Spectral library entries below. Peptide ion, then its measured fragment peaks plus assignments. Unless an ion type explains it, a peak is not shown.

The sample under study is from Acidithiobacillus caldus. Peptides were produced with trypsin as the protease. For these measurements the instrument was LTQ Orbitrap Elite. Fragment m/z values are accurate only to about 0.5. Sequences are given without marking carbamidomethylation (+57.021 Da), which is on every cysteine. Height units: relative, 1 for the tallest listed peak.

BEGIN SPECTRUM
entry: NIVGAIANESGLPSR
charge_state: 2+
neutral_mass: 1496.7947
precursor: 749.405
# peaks
1139.62 (rel. 1.00) b12
359.16 (rel. 0.69) y3
740.37 (rel. 0.55) prec-H2O^2
930.50 (rel. 0.33) y9
1171.64 (rel. 0.24) y12
859.46 (rel. 0.23) y8
635.87 (rel. 0.23) y13^2
1122.58 (rel. 0.20) b12-NH3
727.38 (rel. 0.18) y7-H2O
616.37 (rel. 0.15) y6
1043.55 (rel. 0.14) y10
1026.54 (rel. 0.12) b11
969.58 (rel. 0.12) b10
529.27 (rel. 0.12) y5
472.27 (rel. 0.11) y4
882.48 (rel. 0.11) b9
622.39 (rel. 0.10) b7-NH3
568.35 (rel. 0.09) b6
551.33 (rel. 0.09) b6-NH3
341.19 (rel. 0.08) y3-H2O
END SPECTRUM
Confidence: confident